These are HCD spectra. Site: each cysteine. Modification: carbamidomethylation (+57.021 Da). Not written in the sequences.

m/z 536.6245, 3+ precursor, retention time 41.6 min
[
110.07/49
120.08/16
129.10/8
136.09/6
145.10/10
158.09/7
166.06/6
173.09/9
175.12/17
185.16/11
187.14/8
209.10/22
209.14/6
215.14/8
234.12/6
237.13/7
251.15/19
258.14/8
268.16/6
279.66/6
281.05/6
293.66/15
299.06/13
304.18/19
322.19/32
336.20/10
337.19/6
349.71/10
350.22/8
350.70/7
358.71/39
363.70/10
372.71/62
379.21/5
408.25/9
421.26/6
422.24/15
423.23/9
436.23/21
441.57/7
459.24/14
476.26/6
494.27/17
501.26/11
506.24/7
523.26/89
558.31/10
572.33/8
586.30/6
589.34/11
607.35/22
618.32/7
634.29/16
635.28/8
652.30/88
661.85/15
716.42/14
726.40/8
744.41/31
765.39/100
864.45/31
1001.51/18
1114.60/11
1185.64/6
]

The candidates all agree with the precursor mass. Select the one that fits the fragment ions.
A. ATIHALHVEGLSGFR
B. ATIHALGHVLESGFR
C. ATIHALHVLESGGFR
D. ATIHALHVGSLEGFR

Selected: C, ATIHALHVLESGGFR. The matched b and y ions number 17 for A, 12 for B, 20 for C and 17 for D.

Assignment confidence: 99%
Fragment annotation:
110.07	immonium H
120.08	immonium F
145.10	a2
158.09	y1-17
173.09	b2
175.12	y1
187.14	internal TI-28
209.10	internal HA
209.14	internal HV-28
215.14	internal TI
237.13	internal HV
251.15	internal IH
268.16	b3-18
304.18	y2-18
322.19	y2
350.22	internal LHV
363.70	b7-18^2
372.71	b7^2
379.21	y3
421.26	internal ALHV
422.24	b8^2
423.23	b4
436.23	y4
441.57	y12^3
459.24	internal HALH
476.26	b5-18
494.27	b5
501.26	y9^2
506.24	y5-17
523.26	y5
589.34	b6-18
607.35	b6
634.29	y6-18
635.28	y6-17
652.30	y6
661.85	y12^2
716.42	a7
726.40	b7-18
744.41	b7
765.39	y7
864.45	y8
1001.51	y9
1114.60	y10
1185.64	y11